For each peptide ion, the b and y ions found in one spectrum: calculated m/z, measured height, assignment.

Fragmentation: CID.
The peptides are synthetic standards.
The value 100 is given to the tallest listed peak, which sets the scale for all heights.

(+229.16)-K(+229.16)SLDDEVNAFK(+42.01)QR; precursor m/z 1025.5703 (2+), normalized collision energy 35
473.283 4 y3
573.824 2 b6^2
587.428 24 b1
620.352 7 y4
632.302 2 y10^2
674.460 7 b2
680.380 5 b8^2
691.389 9 y5
715.898 14 b9^2
787.544 6 b3
789.432 7 b10^2
805.432 12 y6
874.485 14 b11^2
902.571 100 b4
904.500 29 y7
938.514 17 b12^2
1017.598 72 b5
1033.542 51 y8
1146.641 11 b6
1148.569 77 y9
1245.709 11 b7
1263.596 9 y10
1359.752 8 b8
1376.680 6 y11
1430.789 6 b9
1463.713 21 y12
1577.858 4 b10
1747.963 4 b11
1876.022 10 b12

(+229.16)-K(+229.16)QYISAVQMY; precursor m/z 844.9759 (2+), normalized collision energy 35
441.180 1 y3
540.249 8 y4
575.355 20 b6^2
587.428 2 b1
611.286 3 y5
624.889 22 b7^2
688.919 100 b8^2
698.318 2 y6
715.487 1 b2
754.439 45 b9^2
811.402 1 y7
878.550 2 b3
991.634 7 b4
1078.666 3 b5
1149.703 5 b6
1248.772 13 b7
1376.830 2 b8

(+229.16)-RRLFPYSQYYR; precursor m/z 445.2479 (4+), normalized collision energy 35
175.119 14 y1
181.462 2 b2^3
219.157 1 b3^3
251.126 5 y3^2
268.180 5 b4^3
271.690 3 b2^2
300.531 26 b5^3
315.156 2 y4^2
328.232 3 b3^2
338.182 33 y2
354.885 57 b6^3
358.672 8 y5^2
383.896 74 b7^3
386.271 7 b1
401.766 10 b4^2
426.582 100 b8^3
440.203 3 y6^2
450.292 7 b5^2
464.907 1 y10^3
480.936 8 b9^3
488.730 3 y7^2
501.246 78 y3
531.824 29 b6^2
535.291 36 b10^3
542.372 9 b2
562.264 2 y8^2
575.340 26 b7^2
618.806 2 y9^2
629.304 16 y4
639.369 49 b8^2
716.336 10 y5
720.901 4 b9^2

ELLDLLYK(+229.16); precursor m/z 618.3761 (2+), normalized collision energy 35
243.134 5 b2
356.218 3 b3
376.276 76 y1
383.257 1 y4^2
471.245 7 b4
497.313 25 y6^2
539.339 100 y2
553.855 3 y7^2
584.329 24 b5
652.423 29 y3
697.413 43 b6
765.507 5 y4
860.476 24 b7
880.534 9 y5
993.618 3 y6

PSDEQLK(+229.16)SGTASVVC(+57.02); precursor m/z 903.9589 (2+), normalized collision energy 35
278.117 7 y2
300.119 6 b3
377.185 2 y3
429.162 8 b4
464.217 4 y4
514.285 6 b7^2
535.254 3 y5
557.220 11 b5
557.801 9 b8^2
569.310 1 y9^2
586.311 5 b9^2
636.302 9 y6
670.304 11 b6
672.354 26 b11^2
689.882 5 y11^2
693.324 8 y7
715.870 32 b12^2
754.403 3 y12^2
765.404 54 b13^2
780.356 9 y8
811.917 2 y13^2
814.938 100 b14^2
855.432 7 y14^2
1027.562 68 b7
1114.594 19 b8
1137.614 17 y9
1171.616 10 b9
1250.698 7 y10
1272.663 15 b10
1343.700 22 b11
1378.756 3 y11
1430.732 7 b12
1507.799 1 y12
1529.801 11 b13
1628.869 2 b14

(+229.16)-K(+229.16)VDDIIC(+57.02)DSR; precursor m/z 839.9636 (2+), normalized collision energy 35
262.151 24 y2
377.178 4 y3
515.321 5 b5^2
537.209 4 y4
546.753 2 y9^2
571.863 4 b6^2
587.428 12 b1
650.293 8 y5
651.878 2 b7^2
686.497 6 b2
709.392 11 b8^2
752.908 7 b9^2
763.377 74 y6
801.523 57 b3
878.404 51 y7
916.550 69 b4
993.431 6 y8
1029.635 7 b5
1092.499 10 y9
1142.719 7 b6
1302.749 5 b7
1417.776 100 b8
1504.808 4 b9

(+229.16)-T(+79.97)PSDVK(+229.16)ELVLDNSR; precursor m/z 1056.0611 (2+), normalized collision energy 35
376.194 40 y3
411.184 21 b1
473.254 13 y8^2
491.221 4 y4
595.269 9 b3
604.305 6 y5
648.336 1 b7^2
651.883 3 y9^2
701.417 20 y10^2
703.373 12 y6
704.878 7 b8^2
710.296 26 b4
754.412 3 b9^2
758.930 2 y11^2
802.446 3 y12^2
809.364 6 b5
810.954 23 b10^2
816.457 15 y7
850.973 100 y13^2
868.468 30 b11^2
925.489 12 b12^2
945.500 19 y8
969.005 5 b13^2
1166.622 5 b6
1295.665 8 b7
1302.758 7 y9
1401.826 50 y10
1408.749 5 b8
1507.817 28 b9
1516.853 8 y11
1603.885 2 y12
1620.901 4 b10
1700.938 56 y13
1735.928 23 b11

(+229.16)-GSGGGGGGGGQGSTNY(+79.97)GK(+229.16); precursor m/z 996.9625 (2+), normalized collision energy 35
287.192 1 b1
374.224 3 b2
376.276 4 y1
431.245 4 b3
433.297 4 y2
488.267 5 b4
545.288 4 b5
602.310 6 b6
659.331 5 b7
676.327 6 y3
696.311 1 y12^2
716.352 6 b8
724.822 2 y13^2
753.333 1 y14^2
773.374 9 b9
790.370 7 y4
810.354 3 y16^2
830.395 7 b10
853.870 2 y17^2
891.417 8 y5
958.454 37 b11
978.450 100 y6
1015.475 11 b12
1035.471 16 y7
1102.507 7 b13
1203.555 10 b14
1220.551 5 y9
1277.573 6 y10
1317.598 4 b15
1334.594 4 y11
1391.615 4 y12
1448.637 3 y13
1560.628 4 b16
1562.680 3 y15
1617.649 2 b17
1619.701 4 y16

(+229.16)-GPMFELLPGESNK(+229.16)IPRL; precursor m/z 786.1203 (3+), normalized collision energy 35
287.192 5 b1
385.256 7 y3
428.303 2 y5^2
485.324 2 y6^2
498.340 5 y4
515.285 39 b3
528.840 24 y7^2
593.361 2 y8^2
662.353 22 b4
670.398 100 y10^2
726.940 17 y11^2
791.396 29 b5
848.004 7 y13^2
855.598 2 y5
904.480 39 b6
921.538 10 y14^2
930.010 17 b13^2
969.641 2 y6
987.058 20 y15^2
1017.564 34 b7
1035.585 22 y16^2
1056.673 7 y7
1185.715 5 y8
1242.737 5 y9
1300.681 5 b10
1339.790 39 y10

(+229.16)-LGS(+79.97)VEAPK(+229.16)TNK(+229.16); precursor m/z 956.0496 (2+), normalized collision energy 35
343.254 13 b1
376.276 42 y1
400.276 9 b2
490.319 6 y2
523.342 6 y5^2
558.861 8 y6^2
567.274 4 b3
591.366 12 y3
623.382 4 y7^2
660.870 3 b8^2
666.343 1 b4
672.916 7 y8^2
711.394 6 b9^2
756.415 2 y9^2
768.415 79 b10^2
784.926 6 y10^2
795.385 33 b5
866.422 51 b6
948.624 3 y4
1045.677 100 y5
1116.714 63 y6
1245.757 23 y7
1320.733 4 b8
1344.825 39 y8
1421.781 2 b9
1535.823 6 b10
1568.845 4 y10

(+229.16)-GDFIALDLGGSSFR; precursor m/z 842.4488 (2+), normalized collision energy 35
287.192 2 b1
402.219 27 b2
496.251 1 y4
549.287 14 b3
553.273 2 y5
610.294 6 y6
662.371 18 b4
723.378 100 y7
733.408 21 b5
846.492 4 b6
951.489 7 y9
961.519 84 b7
1022.527 17 y10
1074.603 6 b8
1131.625 3 b9
1135.611 7 y11
1188.646 3 b10
1275.678 2 b11
1282.679 25 y12
1362.710 1 b12
1397.706 3 y13
1509.779 3 b13

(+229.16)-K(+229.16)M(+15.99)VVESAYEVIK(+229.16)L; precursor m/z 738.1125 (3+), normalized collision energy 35
417.270 6 b3^2
466.804 18 b4^2
489.360 65 y2
531.325 24 b5^2
574.841 41 b6^2
587.428 6 b1
602.444 88 y3
610.360 65 b7^2
691.891 53 b8^2
701.512 59 y4
756.413 71 b9^2
805.947 100 b10^2
830.555 71 y5
862.489 35 b11^2
993.618 41 y6
1064.655 12 y7
1151.687 18 y8
1280.730 12 y9